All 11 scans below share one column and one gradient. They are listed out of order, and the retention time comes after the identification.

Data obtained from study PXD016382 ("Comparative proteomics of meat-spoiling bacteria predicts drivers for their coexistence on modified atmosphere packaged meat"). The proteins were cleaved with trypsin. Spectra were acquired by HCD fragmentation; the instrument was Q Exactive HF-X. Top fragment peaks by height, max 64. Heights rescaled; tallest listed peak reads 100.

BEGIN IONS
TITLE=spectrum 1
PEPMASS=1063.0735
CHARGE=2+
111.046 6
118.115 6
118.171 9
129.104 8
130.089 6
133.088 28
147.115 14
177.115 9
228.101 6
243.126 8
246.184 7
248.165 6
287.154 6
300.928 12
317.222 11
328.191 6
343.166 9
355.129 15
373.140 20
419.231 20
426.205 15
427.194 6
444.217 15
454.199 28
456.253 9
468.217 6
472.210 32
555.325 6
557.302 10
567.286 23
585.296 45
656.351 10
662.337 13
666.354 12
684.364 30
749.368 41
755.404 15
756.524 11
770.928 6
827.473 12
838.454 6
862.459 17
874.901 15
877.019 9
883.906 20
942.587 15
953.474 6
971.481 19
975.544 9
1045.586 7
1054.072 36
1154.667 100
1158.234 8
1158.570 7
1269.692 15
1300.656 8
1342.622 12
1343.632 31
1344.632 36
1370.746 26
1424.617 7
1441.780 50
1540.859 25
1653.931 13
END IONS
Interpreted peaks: 147.12 y1, 246.18 y2, 317.22 y3, 756.52 y7, 942.59 y9, 1154.67 y11, 1269.69 y12, 1370.75 y13, 1441.78 y14, 1540.86 y15, 770.93 y15²⁺, 1653.93 y16, 827.47 y16²⁺, 373.14 b4, 472.21 b5, 585.30 b6, 684.36 b7, 755.40 b8, 971.48 b10, 129.10 y1-H2O, 130.09 y1-NH3, 355.13 b4-H2O, 454.20 b5-H2O, 567.29 b6-H2O, 666.35 b7-H2O, 953.47 b10-H2O, 444.22 a5, 557.30 a6, 1054.07 parent-H2O²⁺, 328.19 int. DVL, 343.17 int. GADV
Candidate: EGADVLVATDPDADRLGIAVK (confidence 99%)
RT: 51.2 min

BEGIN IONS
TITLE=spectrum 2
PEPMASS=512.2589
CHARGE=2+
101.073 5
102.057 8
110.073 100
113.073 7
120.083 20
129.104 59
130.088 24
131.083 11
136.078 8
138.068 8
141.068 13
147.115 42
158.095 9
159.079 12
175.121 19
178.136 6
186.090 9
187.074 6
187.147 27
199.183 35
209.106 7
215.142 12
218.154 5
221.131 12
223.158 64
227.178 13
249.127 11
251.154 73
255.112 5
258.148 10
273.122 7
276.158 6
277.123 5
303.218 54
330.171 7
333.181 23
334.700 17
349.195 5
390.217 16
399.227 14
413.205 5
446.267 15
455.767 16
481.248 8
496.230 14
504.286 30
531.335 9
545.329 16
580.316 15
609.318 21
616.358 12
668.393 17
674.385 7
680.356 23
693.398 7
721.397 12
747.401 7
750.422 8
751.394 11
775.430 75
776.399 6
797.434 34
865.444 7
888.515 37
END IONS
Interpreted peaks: 147.12 y1, 218.15 y2, 349.20 y3, 496.23 y4, 609.32 y5, 680.36 y6, 751.39 y7, 865.44 y8, 159.08 b2, 273.12 b3, 129.10 y1-H2O, 130.09 y1-NH3, 616.36 y6-CH4SO, 141.07 b2-H2O, 255.11 b3-H2O, 131.08 a2
Candidate: GTNAALM(+15.99)MAK (confidence 95%) or GTNAALMM(+15.99)AK (confidence 5%)
RT: 34.3 min

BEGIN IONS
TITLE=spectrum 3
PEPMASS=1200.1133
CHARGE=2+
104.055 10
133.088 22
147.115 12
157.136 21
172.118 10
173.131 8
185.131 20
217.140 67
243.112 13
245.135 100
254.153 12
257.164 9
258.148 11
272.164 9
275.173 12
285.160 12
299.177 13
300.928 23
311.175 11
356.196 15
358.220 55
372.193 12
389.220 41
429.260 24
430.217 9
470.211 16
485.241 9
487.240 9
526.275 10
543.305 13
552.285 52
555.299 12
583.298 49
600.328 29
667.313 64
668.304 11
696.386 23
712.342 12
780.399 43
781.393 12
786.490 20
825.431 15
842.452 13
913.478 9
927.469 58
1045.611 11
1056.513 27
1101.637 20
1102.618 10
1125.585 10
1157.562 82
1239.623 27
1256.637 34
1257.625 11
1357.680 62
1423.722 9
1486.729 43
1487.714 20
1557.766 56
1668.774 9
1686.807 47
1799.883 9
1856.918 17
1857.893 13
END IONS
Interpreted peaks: 147.12 y1, 275.17 y2, 389.22 y3, 552.29 y4, 667.31 y5, 780.40 y6, 927.47 y7, 1056.51 y8, 1157.56 y9, 1256.64 y10, 1357.68 y11, 1486.73 y12, 1557.77 y13, 1686.81 y14, 1799.88 y15, 1856.92 y16, 245.14 b2, 358.22 b3, 429.26 b4, 543.31 b5, 600.33 b6, 842.45 b8, 257.16 y2-H2O, 258.15 y2-NH3, 372.19 y3-NH3, 1125.59 y20-H2O²⁺, 526.28 b5-NH3, 583.30 b6-NH3, 696.39 b7-NH3, 825.43 b8-NH3, 217.14 a2, 157.14 int. IA-CO, 185.13 int. IA, 243.11 int. NQ, 285.16 int. NGL, 299.18 int. IAN, 356.20 int. IANG, 104.06 Imm-M
Candidate: MIIANGLEAETVTEFLDYNQK (confidence 99%)
RT: 62.8 min

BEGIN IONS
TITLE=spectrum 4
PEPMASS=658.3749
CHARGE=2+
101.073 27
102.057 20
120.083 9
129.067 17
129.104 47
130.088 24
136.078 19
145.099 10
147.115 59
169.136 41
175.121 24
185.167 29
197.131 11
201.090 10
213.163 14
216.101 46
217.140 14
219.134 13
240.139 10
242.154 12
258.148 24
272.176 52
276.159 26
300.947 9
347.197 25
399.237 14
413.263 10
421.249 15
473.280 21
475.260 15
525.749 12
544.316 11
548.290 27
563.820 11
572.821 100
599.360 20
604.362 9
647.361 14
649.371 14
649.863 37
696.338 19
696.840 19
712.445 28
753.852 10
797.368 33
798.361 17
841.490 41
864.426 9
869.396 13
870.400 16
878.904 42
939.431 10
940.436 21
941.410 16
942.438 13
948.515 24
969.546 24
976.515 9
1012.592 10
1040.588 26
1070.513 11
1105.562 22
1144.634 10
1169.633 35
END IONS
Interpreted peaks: 147.12 y1, 276.16 y2, 347.20 y3, 475.26 y4, 399.24 b3, 599.36 b5, 712.45 b6, 841.49 b7, 421.25 b7²⁺, 969.55 b8, 1040.59 b9, 1169.63 b10, 129.10 y1-H2O, 130.09 y1-NH3, 258.15 y2-H2O, 1012.59 a9, 649.37 parent-H2O²⁺, 649.86 parent-NH3²⁺, 101.07 Imm-Q, 102.06 Imm-E
Candidate: RLETVLEQAEK (confidence 99%)
RT: 38.6 min

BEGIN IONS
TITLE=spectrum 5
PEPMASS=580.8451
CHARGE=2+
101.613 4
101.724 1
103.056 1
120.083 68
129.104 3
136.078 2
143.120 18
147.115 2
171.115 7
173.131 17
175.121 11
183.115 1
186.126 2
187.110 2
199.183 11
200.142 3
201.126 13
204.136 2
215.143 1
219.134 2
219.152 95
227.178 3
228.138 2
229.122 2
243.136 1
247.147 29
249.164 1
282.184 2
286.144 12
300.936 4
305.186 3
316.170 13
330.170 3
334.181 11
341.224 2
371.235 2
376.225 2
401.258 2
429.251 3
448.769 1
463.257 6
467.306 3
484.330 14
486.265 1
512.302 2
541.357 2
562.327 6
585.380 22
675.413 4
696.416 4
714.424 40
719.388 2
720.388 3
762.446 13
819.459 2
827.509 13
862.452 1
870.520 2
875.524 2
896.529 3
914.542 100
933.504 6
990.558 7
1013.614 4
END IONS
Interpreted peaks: 175.12 y1, 484.33 y4, 585.38 y5, 714.42 y6, 827.51 y7, 914.54 y8, 1013.61 y9, 247.15 b2, 334.18 b3, 467.31 y4-NH3, 696.42 y6-H2O, 896.53 y8-H2O, 448.77 y8-H2O²⁺, 316.17 b3-H2O, 429.25 b4-H2O, 219.15 a2, 173.13 int. SI-CO, 183.12 int. SI-H2O, 187.11 int. VS, 201.13 int. SI, 215.14 int. IE-CO, 243.14 int. IE, 330.17 int. SIE, 120.08 Imm-F
Candidate: FVSIETPIVR (confidence 99%)
Probably co-isolated: GIDISLVSATGK [z=2] - 147.12 y1, 171.12 b2, 204.14 y2, 286.14 b3, 305.19 y3, 376.23 y4, 463.26 y5, 486.27 b5, 562.33 y6, 675.41 y7, 762.45 y8, 990.56 y10
RT: 50.6 min

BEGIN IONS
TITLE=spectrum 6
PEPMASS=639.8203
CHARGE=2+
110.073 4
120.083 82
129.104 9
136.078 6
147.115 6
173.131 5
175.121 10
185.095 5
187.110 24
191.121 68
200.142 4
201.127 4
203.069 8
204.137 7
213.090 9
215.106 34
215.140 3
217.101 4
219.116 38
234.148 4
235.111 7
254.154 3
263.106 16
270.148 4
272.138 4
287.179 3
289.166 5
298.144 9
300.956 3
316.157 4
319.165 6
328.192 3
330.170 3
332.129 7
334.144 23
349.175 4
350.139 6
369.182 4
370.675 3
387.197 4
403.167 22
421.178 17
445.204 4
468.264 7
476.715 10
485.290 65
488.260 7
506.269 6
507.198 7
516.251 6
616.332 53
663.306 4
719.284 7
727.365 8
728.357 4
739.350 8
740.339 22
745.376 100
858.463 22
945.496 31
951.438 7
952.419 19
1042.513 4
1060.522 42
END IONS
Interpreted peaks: 175.12 y1, 289.17 y2, 485.29 y4, 616.33 y5, 745.38 y6, 858.46 y7, 945.50 y8, 1060.52 y9, 219.12 b2, 334.14 b3, 421.18 b4, 663.31 b6, 272.14 y2-NH3, 468.26 y4-NH3, 727.37 y6-H2O, 1042.51 y9-H2O, 403.17 b4-H2O, 516.25 b5-H2O, 191.12 a2, 173.13 int. SI-CO, 201.13 int. SI, 203.07 int. DS, 235.11 int. FD-CO, 263.11 int. FD, 298.14 int. DSI-H2O, 316.16 int. DSI, 330.17 int. SIE, 332.13 int. FDS-H2O, 350.14 int. FDS, 120.08 Imm-F
Candidate: AFDSIEMPVNR (confidence 99%)
RT: 47.0 min

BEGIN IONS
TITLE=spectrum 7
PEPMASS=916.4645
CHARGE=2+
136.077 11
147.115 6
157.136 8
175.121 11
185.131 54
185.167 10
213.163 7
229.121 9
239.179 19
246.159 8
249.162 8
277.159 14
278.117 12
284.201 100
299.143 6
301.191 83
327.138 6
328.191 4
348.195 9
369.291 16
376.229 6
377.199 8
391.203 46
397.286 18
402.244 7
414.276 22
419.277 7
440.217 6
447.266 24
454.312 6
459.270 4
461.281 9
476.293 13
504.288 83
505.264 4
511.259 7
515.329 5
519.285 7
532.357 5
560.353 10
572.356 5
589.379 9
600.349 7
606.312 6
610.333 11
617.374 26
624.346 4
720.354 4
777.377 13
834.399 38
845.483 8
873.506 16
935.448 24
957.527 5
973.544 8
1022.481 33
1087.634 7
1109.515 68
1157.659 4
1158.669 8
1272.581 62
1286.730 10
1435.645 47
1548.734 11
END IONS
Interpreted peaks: 175.12 y1, 246.16 y2, 377.20 y3, 505.26 y4, 606.31 y5, 720.35 y6, 777.38 y7, 834.40 y8, 935.45 y9, 1022.48 y10, 1109.52 y11, 1272.58 y12, 1435.65 y13, 1548.73 y14, 185.13 b2, 284.20 b3, 397.29 b4, 560.35 b5, 157.14 a2, 369.29 a4, 532.36 a5, 185.17 int. VI-CO, 213.16 int. VI, 249.16 int. IY-CO, 277.16 int. IY, 299.14 int. YY-CO, 327.14 int. YY, 376.23 int. VIY, 447.27 int. AVIY, 136.08 Imm-Y
Candidate: IAVIYYSSTGGNTQMAR (confidence 99%)
RT: 45.3 min

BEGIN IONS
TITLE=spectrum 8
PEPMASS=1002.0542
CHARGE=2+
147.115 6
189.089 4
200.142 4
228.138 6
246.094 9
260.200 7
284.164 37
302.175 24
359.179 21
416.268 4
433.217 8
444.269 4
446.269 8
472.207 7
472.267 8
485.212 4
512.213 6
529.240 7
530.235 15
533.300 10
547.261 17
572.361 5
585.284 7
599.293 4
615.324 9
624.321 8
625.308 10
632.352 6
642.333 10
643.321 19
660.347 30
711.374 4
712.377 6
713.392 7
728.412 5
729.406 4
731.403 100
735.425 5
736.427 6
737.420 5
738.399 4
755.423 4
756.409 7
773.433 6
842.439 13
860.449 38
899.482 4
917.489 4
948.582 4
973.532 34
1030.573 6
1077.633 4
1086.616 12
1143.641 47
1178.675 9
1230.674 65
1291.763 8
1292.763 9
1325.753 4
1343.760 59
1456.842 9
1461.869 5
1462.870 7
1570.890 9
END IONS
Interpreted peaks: 147.12 y1, 260.20 y2, 446.27 y4, 533.30 y5, 731.40 y7, 973.53 y9, 1086.62 y10, 1230.67 y12, 1343.76 y13, 1456.84 y14, 1570.89 y15, 189.09 b2, 302.18 b3, 433.22 b4, 547.26 b5, 660.35 b6, 773.43 b7, 917.49 b9, 1030.57 b10, 713.39 y7-H2O, 1325.75 y13-H2O, 284.16 b3-H2O, 530.24 b5-NH3, 642.33 b6-H2O, 643.32 b6-NH3, 755.42 b7-H2O, 756.41 b7-NH3, 899.48 b9-H2O, 632.35 a6, 200.14 int. NI-CO, 228.14 int. NI, 246.09 int. MN, 359.18 int. LMN, 472.21 int. PTSGE, 472.27 int. LMNI
Candidate: STLMNILSGLLEPTSGEIK (confidence 99%)
RT: 69.3 min

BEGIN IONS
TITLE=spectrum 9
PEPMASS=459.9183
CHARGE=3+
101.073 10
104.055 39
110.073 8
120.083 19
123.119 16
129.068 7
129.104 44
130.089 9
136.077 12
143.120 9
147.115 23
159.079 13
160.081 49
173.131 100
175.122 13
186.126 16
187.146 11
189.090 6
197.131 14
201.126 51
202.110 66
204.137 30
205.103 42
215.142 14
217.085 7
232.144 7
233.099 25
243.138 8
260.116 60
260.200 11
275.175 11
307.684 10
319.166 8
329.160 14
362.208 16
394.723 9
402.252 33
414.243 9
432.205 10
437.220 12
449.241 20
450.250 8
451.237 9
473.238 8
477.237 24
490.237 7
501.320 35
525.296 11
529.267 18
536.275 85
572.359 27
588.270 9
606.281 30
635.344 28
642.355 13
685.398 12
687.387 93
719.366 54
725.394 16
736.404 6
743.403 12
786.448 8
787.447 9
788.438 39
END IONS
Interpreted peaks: 147.12 y1, 204.14 y2, 275.18 y3, 362.21 y4, 449.24 y5, 536.28 y6, 635.34 y7, 186.13 b2, 414.24 b4, 529.27 b5, 642.36 b6, 743.40 b7, 129.10 y1-H2O, 130.09 y1-NH3, 719.37 y8-NH3, 725.39 b7-H2O
Candidate: GKLDDLTVSSSAGK (confidence 99%)
RT: 34.6 min

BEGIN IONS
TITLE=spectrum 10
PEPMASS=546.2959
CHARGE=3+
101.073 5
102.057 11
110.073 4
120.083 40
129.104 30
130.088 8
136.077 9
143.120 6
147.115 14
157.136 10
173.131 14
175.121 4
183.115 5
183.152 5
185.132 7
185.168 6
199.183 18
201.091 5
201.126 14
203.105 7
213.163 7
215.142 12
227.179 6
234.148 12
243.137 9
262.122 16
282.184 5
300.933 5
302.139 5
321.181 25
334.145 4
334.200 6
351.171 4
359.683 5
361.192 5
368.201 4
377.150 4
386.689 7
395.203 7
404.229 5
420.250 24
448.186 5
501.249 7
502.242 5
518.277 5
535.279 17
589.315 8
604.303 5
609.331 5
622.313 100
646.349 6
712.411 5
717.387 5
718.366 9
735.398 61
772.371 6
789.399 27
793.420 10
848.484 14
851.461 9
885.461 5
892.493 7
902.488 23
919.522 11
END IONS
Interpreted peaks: 147.12 y1, 234.15 y2, 321.18 y3, 420.25 y4, 535.28 y5, 622.31 y6, 735.40 y7, 368.20 y7²⁺, 848.48 y8, 919.52 y9, 518.28 b4, 589.32 b5, 718.37 b6, 359.68 b6²⁺, 789.40 b7, 395.20 b7²⁺, 902.49 b8, 129.10 y1-H2O, 130.09 y1-NH3, 604.30 y6-H2O, 717.39 y7-H2O, 501.25 b4-NH3, 351.17 b6-NH3²⁺, 772.37 b7-NH3, 386.69 b7-NH3²⁺, 885.46 b8-NH3, 157.14 int. AL-CO, 173.13 int. IS-CO, 183.12 int. IS-H2O, 185.13 int. AL, 199.18 int. LI-CO, 201.09 int. AE, 201.13 int. IS, 227.18 int. LI, 302.14 int. SDV, 101.07 Imm-Q, 102.06 Imm-E, 120.08 Imm-F
Candidate: FKQNAEALISDVSSK (confidence 99%)
RT: 44.0 min

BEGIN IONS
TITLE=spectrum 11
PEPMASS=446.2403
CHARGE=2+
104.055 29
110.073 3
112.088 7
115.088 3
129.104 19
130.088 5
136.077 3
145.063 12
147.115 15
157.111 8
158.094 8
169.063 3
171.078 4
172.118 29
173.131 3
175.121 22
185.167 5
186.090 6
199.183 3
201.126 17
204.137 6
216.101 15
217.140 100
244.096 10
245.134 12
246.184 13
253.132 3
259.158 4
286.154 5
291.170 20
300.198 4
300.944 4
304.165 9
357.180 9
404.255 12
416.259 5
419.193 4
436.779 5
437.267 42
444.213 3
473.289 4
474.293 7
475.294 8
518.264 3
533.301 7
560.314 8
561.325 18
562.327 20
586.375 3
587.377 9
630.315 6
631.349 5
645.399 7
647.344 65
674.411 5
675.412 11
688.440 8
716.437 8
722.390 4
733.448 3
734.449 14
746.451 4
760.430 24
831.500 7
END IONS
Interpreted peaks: 147.12 y1, 204.14 y2, 291.17 y3, 404.26 y4, 533.30 y5, 647.34 y6, 760.43 y7, 245.13 b2, 129.10 y1-H2O, 130.09 y1-NH3, 630.32 y6-NH3, 217.14 a2, 145.06 int. SG, 173.13 int. LS-CO, 201.13 int. LS, 216.10 int. NE-CO, 244.10 int. NE, 357.18 int. INE, 444.21 int. NELS, 104.06 Imm-M
Candidate: MINELSGK (confidence 99%)
RT: 33.4 min